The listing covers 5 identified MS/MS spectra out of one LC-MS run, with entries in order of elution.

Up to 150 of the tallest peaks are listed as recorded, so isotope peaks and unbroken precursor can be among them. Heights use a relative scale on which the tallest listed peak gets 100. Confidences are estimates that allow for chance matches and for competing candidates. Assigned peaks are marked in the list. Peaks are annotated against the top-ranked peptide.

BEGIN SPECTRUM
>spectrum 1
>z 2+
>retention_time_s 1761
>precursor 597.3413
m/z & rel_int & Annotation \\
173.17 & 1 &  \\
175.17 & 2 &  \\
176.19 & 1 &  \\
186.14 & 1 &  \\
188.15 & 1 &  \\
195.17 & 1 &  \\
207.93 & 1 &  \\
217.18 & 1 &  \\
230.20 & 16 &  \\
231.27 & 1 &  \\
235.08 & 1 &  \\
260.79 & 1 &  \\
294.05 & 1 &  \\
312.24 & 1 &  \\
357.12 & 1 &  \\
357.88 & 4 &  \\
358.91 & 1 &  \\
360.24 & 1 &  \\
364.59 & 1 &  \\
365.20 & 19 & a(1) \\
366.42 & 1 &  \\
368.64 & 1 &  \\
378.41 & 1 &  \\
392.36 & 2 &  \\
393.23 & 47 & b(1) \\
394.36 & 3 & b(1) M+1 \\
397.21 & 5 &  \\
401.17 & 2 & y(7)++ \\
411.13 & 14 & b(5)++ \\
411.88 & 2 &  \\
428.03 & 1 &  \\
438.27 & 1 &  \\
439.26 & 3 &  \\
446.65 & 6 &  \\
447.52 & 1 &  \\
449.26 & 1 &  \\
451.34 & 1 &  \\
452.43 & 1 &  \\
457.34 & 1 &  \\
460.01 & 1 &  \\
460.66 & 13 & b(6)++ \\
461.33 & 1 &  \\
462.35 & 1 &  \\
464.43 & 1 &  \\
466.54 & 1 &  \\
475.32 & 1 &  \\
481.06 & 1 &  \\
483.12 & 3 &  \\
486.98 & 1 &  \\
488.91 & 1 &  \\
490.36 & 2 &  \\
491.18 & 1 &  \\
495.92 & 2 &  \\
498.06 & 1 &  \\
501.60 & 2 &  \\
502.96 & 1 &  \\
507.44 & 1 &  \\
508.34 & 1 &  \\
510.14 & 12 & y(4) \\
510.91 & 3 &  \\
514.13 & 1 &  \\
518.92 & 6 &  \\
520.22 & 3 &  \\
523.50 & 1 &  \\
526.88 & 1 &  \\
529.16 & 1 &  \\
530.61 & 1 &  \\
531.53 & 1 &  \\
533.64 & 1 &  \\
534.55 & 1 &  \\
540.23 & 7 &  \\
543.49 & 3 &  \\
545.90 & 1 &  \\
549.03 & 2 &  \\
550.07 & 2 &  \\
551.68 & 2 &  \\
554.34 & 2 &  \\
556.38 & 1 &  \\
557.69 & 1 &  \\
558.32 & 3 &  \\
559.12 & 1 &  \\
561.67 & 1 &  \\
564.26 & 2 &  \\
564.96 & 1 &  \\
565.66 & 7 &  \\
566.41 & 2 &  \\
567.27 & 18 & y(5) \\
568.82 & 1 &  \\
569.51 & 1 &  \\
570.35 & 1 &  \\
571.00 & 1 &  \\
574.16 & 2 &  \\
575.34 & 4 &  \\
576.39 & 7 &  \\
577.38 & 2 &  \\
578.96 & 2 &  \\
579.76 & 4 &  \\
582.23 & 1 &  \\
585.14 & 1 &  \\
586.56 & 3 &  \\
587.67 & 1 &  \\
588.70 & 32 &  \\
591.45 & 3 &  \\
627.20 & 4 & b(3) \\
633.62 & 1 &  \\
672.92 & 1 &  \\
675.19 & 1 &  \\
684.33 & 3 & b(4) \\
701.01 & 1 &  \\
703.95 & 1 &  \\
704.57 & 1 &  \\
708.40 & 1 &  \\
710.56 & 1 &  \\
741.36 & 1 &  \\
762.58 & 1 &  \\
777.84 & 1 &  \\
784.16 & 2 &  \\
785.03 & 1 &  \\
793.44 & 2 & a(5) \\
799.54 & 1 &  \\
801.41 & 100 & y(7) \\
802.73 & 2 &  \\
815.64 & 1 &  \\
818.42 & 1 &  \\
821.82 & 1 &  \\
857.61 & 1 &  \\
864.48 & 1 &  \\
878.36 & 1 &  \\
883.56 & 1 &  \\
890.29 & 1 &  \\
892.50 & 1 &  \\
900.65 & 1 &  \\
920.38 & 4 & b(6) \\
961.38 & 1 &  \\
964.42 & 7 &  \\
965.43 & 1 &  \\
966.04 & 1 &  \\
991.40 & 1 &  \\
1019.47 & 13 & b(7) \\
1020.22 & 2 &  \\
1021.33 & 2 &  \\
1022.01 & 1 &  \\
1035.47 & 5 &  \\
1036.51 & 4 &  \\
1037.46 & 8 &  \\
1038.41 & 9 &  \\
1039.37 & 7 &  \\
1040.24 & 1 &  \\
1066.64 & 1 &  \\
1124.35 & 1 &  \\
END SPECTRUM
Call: [TMT6plex]-YPHGHVVR
Confidence: 99%
Matched intensity: 49%
Backbone bonds with an ion: 6 of 7
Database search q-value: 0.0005
Protein: Exosome complex exonuclease RRP44 (PAPYR_4419, A0ABQ8ULG3)
Position in protein: 503-510
Measured neutral mass: 1192.668 Da

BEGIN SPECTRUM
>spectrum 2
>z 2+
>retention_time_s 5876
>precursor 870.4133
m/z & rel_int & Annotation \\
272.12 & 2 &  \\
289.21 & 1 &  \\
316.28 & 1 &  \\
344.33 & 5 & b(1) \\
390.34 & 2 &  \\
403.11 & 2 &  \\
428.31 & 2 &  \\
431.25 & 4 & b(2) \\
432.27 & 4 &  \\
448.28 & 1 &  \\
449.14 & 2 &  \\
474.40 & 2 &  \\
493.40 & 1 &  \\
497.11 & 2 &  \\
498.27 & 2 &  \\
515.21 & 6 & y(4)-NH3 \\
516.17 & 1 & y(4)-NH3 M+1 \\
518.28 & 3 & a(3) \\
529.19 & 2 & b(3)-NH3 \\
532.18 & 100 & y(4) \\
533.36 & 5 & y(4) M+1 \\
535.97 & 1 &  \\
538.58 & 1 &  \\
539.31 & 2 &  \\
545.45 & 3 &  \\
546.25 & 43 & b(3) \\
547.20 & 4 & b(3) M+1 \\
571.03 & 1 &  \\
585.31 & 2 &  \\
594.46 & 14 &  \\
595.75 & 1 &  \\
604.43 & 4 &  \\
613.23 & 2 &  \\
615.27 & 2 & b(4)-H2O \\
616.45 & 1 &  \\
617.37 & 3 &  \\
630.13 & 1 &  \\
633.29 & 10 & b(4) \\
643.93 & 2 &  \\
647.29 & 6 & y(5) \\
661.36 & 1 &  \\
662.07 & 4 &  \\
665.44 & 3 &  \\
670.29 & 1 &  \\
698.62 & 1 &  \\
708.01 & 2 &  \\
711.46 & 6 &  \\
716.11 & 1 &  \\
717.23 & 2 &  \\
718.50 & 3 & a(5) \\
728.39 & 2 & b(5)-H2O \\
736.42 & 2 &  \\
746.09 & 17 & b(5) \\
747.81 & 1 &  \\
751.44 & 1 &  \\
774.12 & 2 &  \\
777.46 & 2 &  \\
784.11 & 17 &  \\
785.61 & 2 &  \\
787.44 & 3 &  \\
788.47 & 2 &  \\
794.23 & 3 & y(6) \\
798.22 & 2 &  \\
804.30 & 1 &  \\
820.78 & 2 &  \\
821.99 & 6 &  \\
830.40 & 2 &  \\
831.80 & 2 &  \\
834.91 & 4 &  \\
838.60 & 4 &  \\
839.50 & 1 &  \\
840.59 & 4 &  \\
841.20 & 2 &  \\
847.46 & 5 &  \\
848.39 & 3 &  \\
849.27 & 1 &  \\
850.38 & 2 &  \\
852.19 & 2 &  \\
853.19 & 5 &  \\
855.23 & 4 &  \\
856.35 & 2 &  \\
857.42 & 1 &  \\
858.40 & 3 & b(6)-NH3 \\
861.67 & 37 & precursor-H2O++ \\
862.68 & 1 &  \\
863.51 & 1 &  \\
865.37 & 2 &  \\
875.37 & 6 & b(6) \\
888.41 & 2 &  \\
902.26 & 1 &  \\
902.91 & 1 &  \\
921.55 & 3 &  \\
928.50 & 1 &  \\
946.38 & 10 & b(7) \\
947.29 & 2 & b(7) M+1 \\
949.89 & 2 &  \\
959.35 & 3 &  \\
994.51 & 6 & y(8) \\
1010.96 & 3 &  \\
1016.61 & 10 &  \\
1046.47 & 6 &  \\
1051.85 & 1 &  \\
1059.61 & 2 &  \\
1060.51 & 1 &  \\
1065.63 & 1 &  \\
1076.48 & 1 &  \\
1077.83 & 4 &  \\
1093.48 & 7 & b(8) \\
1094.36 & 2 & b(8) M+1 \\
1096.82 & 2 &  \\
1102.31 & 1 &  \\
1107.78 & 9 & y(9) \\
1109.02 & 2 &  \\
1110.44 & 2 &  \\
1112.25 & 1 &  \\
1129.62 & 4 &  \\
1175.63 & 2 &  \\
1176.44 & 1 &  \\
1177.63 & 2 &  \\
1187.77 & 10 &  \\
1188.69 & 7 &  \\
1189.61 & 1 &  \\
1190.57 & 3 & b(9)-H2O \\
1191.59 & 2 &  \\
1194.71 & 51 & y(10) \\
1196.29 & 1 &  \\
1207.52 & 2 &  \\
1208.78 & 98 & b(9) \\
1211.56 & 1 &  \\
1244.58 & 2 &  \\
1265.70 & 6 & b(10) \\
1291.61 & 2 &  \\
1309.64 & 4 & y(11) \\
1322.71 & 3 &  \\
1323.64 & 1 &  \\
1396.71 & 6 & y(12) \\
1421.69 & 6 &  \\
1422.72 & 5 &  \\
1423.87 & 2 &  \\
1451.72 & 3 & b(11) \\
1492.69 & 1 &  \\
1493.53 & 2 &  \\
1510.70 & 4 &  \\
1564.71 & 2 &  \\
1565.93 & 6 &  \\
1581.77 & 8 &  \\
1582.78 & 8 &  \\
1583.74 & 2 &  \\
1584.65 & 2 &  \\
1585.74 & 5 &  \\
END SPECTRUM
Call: [TMT6plex]-NSDSIEAFDGWNR
Confidence: 99%
Matched intensity: 59%
Backbone bonds with an ion: 11 of 12
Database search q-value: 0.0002
Protein: Uncharacterized protein (PAPYR_8391, A0ABQ8UEX9)
Position in protein: 601-613
Measured neutral mass: 1738.812 Da

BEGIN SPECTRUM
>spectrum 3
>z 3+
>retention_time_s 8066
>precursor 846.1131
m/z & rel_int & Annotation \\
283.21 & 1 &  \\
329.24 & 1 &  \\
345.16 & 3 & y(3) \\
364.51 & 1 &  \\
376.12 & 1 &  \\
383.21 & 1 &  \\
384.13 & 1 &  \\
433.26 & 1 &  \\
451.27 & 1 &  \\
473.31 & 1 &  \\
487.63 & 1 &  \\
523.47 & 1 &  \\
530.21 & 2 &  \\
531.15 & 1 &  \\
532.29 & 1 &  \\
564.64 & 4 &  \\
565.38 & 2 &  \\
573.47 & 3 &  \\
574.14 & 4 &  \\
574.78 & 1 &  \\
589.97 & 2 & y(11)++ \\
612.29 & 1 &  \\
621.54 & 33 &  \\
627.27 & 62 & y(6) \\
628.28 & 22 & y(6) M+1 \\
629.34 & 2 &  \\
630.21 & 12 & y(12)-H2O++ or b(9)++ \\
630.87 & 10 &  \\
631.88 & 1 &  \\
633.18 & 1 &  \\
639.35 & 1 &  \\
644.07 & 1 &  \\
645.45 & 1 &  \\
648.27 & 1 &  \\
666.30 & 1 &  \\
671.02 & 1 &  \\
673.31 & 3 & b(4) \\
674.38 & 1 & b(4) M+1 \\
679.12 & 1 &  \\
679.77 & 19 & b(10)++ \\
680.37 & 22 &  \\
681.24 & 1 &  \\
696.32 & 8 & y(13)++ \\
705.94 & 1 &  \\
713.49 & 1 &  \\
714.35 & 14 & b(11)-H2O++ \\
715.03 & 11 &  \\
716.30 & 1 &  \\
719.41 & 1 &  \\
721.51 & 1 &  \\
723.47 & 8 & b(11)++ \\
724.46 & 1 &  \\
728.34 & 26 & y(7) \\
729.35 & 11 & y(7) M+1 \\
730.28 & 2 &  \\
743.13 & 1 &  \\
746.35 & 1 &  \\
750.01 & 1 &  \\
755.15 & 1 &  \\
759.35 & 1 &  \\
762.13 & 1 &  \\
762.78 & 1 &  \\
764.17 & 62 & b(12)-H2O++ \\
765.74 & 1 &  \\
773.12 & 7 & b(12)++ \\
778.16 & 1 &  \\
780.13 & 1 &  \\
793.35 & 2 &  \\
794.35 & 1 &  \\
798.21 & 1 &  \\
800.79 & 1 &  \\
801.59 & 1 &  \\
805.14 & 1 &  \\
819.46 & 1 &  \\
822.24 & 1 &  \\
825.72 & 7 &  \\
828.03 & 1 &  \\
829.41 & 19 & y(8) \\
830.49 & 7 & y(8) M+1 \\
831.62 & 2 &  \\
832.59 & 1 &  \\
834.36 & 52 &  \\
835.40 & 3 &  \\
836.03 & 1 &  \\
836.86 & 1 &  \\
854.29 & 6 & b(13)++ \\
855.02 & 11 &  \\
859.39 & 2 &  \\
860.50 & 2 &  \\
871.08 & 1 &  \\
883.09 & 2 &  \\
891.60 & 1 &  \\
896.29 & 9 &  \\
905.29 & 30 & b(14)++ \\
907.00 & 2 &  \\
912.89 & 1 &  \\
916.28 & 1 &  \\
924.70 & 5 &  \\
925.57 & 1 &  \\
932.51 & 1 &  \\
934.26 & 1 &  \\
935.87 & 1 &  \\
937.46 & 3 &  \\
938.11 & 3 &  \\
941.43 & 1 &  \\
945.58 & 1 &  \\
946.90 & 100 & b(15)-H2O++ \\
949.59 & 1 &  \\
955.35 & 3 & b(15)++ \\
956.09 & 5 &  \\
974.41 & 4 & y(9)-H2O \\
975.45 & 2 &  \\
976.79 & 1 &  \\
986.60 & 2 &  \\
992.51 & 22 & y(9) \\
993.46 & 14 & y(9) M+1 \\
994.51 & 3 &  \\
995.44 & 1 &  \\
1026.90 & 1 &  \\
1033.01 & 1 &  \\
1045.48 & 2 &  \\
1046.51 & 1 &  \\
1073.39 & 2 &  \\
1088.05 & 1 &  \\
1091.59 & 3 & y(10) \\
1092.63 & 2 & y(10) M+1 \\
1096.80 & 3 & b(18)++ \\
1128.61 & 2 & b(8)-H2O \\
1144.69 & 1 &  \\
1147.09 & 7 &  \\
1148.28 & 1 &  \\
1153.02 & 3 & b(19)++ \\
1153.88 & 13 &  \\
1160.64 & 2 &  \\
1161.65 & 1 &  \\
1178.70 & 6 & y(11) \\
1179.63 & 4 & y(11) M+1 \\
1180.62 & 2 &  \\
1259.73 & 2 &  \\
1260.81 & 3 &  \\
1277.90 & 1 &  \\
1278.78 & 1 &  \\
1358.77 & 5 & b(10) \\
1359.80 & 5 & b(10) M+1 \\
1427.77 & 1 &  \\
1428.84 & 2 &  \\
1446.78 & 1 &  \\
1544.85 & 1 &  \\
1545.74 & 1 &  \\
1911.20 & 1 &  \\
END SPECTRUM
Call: [TMT6plex]-VSEQWGETLVSVYTTPGQIGR
Confidence: 99%
Matched intensity: 61%
Backbone bonds with an ion: 10 of 20
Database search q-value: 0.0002
Protein: Aminopeptidase M1-D (PAPYR_6207, A0ABQ8UFP6)
Position in protein: 268-288
Measured neutral mass: 2535.317 Da

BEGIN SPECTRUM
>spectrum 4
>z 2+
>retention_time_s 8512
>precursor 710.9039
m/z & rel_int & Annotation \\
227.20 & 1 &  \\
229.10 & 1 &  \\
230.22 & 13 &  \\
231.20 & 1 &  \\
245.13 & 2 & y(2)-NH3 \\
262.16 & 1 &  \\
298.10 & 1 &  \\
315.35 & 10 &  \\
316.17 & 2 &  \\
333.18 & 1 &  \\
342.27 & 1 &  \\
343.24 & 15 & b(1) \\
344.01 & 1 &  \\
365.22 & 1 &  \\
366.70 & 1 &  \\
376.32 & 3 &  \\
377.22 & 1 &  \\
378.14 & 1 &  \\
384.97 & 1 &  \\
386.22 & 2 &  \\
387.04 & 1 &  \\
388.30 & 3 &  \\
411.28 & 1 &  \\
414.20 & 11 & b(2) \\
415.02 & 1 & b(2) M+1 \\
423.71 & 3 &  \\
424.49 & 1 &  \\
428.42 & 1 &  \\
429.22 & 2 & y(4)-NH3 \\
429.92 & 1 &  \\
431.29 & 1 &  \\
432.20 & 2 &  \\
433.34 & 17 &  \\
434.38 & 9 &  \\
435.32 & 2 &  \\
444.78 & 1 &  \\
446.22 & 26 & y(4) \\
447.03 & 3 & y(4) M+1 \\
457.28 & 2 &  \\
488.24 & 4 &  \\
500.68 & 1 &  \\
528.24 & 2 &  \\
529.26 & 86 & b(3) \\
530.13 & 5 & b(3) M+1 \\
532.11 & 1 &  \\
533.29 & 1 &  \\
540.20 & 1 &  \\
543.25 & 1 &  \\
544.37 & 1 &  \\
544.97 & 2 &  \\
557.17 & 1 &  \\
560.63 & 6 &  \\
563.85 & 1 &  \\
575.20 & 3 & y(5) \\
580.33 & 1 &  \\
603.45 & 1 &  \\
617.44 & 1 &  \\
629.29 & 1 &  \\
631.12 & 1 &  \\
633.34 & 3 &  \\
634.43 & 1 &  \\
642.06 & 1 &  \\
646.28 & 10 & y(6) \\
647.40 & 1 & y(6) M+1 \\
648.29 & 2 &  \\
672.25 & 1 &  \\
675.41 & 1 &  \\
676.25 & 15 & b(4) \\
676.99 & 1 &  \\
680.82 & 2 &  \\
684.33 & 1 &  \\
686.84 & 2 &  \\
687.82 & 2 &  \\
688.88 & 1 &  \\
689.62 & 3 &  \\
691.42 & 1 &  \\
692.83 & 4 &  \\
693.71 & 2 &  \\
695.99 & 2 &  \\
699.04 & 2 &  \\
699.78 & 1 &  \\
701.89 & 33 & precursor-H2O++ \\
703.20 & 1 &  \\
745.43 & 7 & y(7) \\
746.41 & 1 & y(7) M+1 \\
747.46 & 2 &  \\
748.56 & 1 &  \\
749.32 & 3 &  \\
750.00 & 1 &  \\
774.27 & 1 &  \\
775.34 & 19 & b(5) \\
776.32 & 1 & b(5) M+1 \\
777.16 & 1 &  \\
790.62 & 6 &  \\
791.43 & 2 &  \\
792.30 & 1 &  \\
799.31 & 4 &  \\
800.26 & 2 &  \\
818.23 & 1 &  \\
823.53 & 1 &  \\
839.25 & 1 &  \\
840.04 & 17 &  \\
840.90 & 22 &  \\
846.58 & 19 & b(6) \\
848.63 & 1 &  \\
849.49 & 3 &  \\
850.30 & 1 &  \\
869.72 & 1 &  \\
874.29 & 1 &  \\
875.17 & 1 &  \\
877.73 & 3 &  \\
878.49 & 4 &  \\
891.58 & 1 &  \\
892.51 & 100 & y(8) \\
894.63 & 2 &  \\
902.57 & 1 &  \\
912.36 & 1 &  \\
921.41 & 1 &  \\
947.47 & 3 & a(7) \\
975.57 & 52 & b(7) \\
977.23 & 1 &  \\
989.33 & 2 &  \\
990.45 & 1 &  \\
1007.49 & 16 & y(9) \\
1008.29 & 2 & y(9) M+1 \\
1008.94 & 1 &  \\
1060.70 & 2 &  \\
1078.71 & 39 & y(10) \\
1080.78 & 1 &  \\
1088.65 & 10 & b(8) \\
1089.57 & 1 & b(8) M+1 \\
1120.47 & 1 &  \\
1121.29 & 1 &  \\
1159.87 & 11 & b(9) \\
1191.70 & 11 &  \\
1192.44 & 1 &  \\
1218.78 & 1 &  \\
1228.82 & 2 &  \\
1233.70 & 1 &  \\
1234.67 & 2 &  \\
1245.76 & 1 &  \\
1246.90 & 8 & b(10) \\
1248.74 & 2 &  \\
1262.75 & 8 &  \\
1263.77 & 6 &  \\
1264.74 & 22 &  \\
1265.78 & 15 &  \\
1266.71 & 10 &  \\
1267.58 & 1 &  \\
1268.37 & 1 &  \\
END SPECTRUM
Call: [TMT6plex]-LADFVAELASR
Confidence: 99%
Matched intensity: 61%
Backbone bonds with an ion: 10 of 10
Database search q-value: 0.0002
Protein: Activator of Hsp90 ATPase AHSA1-like N-terminal domain-containing protein (PAPYR_2307, A0ABQ8UR14)
Position in protein: 175-185
Measured neutral mass: 1419.793 Da

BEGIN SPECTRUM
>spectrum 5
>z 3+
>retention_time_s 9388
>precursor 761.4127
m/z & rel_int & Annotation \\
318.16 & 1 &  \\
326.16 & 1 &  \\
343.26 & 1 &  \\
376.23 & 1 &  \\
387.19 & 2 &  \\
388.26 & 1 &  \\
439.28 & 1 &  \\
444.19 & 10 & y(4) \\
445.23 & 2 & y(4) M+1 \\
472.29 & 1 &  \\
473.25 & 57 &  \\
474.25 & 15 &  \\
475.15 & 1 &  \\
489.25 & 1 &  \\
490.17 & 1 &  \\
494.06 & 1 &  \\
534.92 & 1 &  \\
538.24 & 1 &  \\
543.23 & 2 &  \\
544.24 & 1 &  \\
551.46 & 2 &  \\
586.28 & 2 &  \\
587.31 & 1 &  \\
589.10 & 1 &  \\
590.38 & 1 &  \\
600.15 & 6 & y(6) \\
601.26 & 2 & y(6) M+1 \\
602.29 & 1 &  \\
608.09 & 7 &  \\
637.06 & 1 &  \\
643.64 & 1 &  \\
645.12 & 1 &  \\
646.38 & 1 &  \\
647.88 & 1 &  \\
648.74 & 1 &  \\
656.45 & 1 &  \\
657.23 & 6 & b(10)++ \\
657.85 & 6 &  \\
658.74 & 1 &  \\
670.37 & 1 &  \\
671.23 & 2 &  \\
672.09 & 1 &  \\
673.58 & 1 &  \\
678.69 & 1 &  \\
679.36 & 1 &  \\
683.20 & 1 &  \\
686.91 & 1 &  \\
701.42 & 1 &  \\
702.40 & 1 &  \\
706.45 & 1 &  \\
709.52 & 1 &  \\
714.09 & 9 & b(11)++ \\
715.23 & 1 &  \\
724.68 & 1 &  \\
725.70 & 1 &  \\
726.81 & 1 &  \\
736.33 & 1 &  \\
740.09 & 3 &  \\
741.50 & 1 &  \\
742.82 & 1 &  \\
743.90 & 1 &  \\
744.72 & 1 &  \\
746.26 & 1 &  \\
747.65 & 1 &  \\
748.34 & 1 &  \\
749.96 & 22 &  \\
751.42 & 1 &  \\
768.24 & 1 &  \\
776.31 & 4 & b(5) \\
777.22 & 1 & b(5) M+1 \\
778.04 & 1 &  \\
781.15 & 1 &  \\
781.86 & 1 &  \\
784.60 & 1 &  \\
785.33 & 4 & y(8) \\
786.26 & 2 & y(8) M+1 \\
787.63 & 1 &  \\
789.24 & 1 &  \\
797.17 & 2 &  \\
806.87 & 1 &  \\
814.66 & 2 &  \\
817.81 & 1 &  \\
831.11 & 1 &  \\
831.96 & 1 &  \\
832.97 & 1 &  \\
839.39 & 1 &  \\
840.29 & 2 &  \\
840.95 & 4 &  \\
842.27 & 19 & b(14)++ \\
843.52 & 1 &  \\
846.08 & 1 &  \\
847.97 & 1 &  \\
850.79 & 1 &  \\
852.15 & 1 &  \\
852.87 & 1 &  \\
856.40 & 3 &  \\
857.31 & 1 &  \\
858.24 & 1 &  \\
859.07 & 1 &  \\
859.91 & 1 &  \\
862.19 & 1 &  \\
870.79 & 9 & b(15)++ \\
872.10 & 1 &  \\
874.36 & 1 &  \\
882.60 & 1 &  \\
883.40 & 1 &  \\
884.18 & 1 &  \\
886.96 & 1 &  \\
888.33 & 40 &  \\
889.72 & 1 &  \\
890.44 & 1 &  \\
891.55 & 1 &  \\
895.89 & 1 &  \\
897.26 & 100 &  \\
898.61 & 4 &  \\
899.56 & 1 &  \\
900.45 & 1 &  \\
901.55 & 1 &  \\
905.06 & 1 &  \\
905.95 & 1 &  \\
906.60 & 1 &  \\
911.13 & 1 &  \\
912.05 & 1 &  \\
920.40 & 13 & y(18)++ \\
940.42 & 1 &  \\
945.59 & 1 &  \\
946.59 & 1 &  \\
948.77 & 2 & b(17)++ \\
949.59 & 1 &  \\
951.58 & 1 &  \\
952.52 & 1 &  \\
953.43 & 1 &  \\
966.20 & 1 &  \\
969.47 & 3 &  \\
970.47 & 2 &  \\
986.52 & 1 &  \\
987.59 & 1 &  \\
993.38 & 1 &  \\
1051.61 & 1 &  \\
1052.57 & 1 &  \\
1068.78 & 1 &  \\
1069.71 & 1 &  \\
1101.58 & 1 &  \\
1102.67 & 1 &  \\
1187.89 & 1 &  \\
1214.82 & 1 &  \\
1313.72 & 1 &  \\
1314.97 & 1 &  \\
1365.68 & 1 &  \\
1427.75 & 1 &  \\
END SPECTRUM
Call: [TMT6plex]-VNAMMPIDLVIANAGVGPDR
Confidence: 90%
Matched intensity: 20%
Backbone bonds with an ion: 9 of 19
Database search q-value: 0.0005
Protein: SDR family oxidoreductase (PAPYR_8372, A0ABQ8UHW3)
Position in protein: 1830-1849
Measured neutral mass: 2281.216 Da

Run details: Species sampled: Paratrimastix pyriformis. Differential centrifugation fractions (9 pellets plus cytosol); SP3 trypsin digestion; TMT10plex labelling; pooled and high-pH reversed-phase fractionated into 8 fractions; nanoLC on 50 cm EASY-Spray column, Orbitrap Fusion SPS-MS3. Experimental condition: material: cells; tmt channels: differential centrifugation subcellular fractions (LOPIT). Digestion of the proteins employed trypsin. Spectra were recorded on Orbitrap Fusion using CID fragmentation. MS2 resolution: low (0.5 m/z tolerance).